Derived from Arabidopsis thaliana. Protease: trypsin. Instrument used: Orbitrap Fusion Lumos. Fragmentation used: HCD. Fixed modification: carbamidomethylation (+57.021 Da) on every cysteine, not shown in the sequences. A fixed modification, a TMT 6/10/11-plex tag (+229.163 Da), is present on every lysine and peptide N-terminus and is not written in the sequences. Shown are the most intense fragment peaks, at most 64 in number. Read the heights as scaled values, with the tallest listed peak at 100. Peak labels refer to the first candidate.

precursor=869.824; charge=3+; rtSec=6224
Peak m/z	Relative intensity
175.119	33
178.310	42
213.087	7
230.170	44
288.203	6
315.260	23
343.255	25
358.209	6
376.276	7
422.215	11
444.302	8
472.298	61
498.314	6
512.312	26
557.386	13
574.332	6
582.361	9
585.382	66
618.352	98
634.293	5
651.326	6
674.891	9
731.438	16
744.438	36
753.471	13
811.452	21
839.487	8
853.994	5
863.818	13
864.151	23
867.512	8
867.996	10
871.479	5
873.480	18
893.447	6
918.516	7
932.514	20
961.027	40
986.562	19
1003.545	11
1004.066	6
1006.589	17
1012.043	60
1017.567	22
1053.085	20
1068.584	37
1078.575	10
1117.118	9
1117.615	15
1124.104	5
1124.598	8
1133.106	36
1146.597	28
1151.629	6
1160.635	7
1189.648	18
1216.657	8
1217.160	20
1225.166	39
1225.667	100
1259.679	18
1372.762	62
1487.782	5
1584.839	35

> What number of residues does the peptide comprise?
Number of residues: 21.

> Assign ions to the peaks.
175.12 y1 +R | 288.20 y2 +L | 574.33 y5 +AQS | 744.44 y7 +GL | 873.48 y8 +E | 986.56 y9 +L | 1146.60 y10 +C | 1259.68 y11 +L | 1372.76 y12 +L | 1487.78 y13 +D | 1584.84 y14 +P | 1012.04 y18^2+ | 1068.58 y19^2+ +I | 1133.11 y20^2+ +E | 343.26 b1 +I | 472.30 b2 +E | 585.38 b3 +I | 753.47 b5 +PA | 867.51 b6 +N | 512.31 b7^2+ +R | 618.35 b9^2+ +PD | 674.89 b10^2+ +L | 731.44 b11^2+ +L | 811.45 b12^2+ +C | 868.00 b13^2+ +L | 932.51 b14^2+ +E | 961.03 b15^2+ +G | 1017.57 b16^2+ +L | 1053.09 b17^2+ +A | 1117.12 b18^2+ +Q | 1160.64 b19^2+ +S | 358.21 y3-NH3 | 1124.10 y20-H2O^2+ | 1124.60 y20-NH3^2+ | 1006.59 b7-NH3 | 1151.63 b19-H2O^2+ | 315.26 a1 | 444.30 a2 | 557.39 a3 | 863.82 precursor-H2O^3+ | 864.15 precursor-NH3^3+ | 213.09 int. PD | 651.33 int. PANRPD | 230.17 intact tag | 1117.62 b18^2+ isotope

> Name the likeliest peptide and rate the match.
#1 IEIPANRPDLLCLEGLAQSLR	99%

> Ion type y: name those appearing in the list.
y1, y2, y5, y7, y8, y9, y10, y11, y12, y13, y14, y18, y19 and y20.

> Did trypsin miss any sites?
There are none.

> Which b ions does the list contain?
b1, b2, b3, b5, b6, b7, b9, b10, b11, b12, b13, b14, b15, b16, b17, b18 and b19.

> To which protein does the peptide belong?
Phenylalanine--tRNA ligase beta subunit, cytoplasmic (At1g72550, Q9SGE9), residues 65 to 85; the same sequence is also encoded elsewhere (other genes: 1).